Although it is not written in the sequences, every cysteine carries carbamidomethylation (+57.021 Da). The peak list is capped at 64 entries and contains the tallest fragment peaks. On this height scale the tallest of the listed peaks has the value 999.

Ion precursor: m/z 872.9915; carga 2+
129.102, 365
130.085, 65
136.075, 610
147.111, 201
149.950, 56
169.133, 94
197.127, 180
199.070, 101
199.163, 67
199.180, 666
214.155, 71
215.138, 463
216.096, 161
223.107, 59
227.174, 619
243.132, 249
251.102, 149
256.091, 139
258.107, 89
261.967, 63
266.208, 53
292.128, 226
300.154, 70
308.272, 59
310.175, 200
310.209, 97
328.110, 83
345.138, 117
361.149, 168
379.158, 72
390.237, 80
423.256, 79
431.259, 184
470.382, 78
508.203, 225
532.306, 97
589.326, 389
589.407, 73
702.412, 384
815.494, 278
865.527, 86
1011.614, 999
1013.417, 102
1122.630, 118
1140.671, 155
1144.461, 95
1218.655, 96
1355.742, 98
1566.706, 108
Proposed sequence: IIYSQEPVILGTGGGIK, probability 99%
Mods: none; Calculated mass: 1743.9771 Da; Share of listed intensity explained: 69%; Backbone bonds with an ion: 9 of 16; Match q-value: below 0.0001; Protein match: Putative Nucleotidyl transferase (NITMOv2_3740, A0A0K2GGR4); Residues: 74-90; Observed mass: 1743.968 Da
Peak identities: 129.102 -> y(1)-H2O; 130.085 -> y(1)-NH3; 136.075 -> imm. Y; 147.111 -> y(1); 169.133 -> internal PV-CO; 197.127 -> internal PV; 199.180 -> a(2); 216.096 -> internal SQ; 223.107 -> internal YS-CO; 227.174 -> b(2); 251.102 -> internal YS; 258.107 -> internal QE; 310.209 -> internal PVI; 345.138 -> internal SQE; 361.149 -> internal YSQ-H2O; 379.158 -> internal YSQ; 390.237 -> b(3); 431.259 -> y(5); 508.203 -> internal YSQE; 532.306 -> y(6); 589.326 -> y(7); 702.412 -> y(8); 815.494 -> y(9); 1011.614 -> y(11); 1355.742 -> y(14)

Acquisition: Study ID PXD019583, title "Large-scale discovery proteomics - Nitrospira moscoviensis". Taxonomy: Nitrospira moscoviensis. Recorded for this sample: run type: fraction series; strain: M-1; genome: NZ_CP011801.1; material: cells; medium: NOB mineral salts medium with nitrite; setting: membrane bioreactor, steady state; extract: soluble protein fraction, high pH reversed-phase fractionated; fraction: high pH fraction 6. The protein sample was treated with trypsin for digestion. The instrument was Q Exactive.